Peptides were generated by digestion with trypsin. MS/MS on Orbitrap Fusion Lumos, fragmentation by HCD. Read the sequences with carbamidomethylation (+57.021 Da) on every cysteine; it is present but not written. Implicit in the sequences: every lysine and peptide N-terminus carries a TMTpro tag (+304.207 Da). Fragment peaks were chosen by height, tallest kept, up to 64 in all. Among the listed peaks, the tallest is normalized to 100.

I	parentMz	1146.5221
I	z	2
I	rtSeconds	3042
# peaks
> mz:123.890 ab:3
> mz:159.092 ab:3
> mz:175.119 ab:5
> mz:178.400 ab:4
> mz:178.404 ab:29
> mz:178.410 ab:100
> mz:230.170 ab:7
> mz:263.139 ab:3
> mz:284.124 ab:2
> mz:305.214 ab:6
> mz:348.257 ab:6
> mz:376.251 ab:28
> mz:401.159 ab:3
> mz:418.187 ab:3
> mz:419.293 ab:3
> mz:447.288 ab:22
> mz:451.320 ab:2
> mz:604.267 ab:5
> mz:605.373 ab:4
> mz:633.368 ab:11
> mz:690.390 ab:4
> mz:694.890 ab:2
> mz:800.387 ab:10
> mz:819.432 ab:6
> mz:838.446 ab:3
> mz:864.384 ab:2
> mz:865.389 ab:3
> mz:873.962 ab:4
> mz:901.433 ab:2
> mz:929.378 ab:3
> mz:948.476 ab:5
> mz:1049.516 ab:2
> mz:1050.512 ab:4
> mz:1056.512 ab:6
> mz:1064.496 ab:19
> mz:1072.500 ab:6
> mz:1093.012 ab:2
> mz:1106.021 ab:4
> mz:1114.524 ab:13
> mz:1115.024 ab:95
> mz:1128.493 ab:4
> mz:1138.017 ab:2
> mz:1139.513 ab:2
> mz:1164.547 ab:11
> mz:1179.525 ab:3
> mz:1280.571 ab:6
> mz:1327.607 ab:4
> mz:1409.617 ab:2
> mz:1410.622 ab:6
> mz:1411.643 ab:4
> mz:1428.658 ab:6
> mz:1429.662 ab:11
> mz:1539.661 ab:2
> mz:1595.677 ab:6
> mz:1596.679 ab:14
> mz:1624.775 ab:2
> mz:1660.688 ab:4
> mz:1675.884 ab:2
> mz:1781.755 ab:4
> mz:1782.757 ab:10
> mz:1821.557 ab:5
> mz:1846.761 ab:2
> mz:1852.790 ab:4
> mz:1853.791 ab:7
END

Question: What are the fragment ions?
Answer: 159.092 -> immonium W, 175.119 -> y1, 305.214 -> intact tag, 348.257 -> a1, 376.251 -> b1, 418.187 -> y3-CH4SO, 419.293 -> a2, 447.288 -> b2, 604.267 -> y4-CH4SO, 605.373 -> a3, 633.368 -> b3, 690.390 -> b4, 800.387 -> y6-CH4SO, 819.432 -> b5, 864.384 -> y6, 901.433 -> y7-CH4SO, 948.476 -> b6, 1049.516 -> b7, 1064.496 -> y8-CH4SO, 1114.524 -> p-CH4SO^2+, 1128.493 -> y8, 1138.017 -> p-NH3^2+, 1164.547 -> b8, 1179.525 -> y9-CH4SO, 1280.571 -> y10-CH4SO, 1327.607 -> b9, 1409.617 -> y11-CH4SO, 1428.658 -> b10, 1595.677 -> y13-CH4SO, 1624.775 -> b12, 1781.755 -> y14-CH4SO, 1852.790 -> y15-CH4SO, 1853.791 -> y15-CH4SO 13C

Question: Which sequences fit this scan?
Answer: {"AAWGEETDYTPVWCM(+15.99)R": "confident, 99%"}